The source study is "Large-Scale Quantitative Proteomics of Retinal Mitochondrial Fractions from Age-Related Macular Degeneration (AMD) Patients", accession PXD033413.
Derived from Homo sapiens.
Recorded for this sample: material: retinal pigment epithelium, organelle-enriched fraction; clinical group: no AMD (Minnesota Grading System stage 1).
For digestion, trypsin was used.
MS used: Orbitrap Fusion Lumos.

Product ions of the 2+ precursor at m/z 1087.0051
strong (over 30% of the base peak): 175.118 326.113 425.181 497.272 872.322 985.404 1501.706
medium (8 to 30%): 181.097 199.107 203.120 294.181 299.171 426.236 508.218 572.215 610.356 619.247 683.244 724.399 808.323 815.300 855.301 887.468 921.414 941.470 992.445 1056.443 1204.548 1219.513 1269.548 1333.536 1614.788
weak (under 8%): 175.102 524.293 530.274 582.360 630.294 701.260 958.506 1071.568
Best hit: MVPTINAINYALGNEM[Oxidation]VC[Trioxidation]R
P(correct): 0.90
Other candidates: -
Modified residues: oxidation on M16 and trioxidation on C18; Molecular formula: C90H149N25O31S3; Calculated mass: 2172.0013 Da; Precursor error: -2.6 ppm; Bonds covered: 10 of 18; Source protein: RPE-retinal G protein-coupled receptor (RGR, P47804); Taxon: Homo sapiens; Precursor neutral mass: 2171.996 Da
Annotated peaks: 175.118 is y_1, 181.097 is PT-18 internal, 199.107 is PT internal, 203.120 is a_2, 299.171 is INA internal, 326.113 is y_2, 425.181 is y_3, 426.236 is PTIN internal, 497.272 is PTINA internal, 508.218 is y_4-64, 524.293 is b_5-18, 572.215 is y_4, 610.356 is PTINAI internal, 683.244 is y_5-18, 701.260 is y_5, 808.323 is y_7-64, 815.300 is y_6, 855.301 is y_7-17, 872.322 is y_7, 921.414 is y_8-64, 985.404 is y_8, 992.445 is y_9-64, 1056.443 is y_9, 1219.513 is y_10, 1269.548 is y_11-64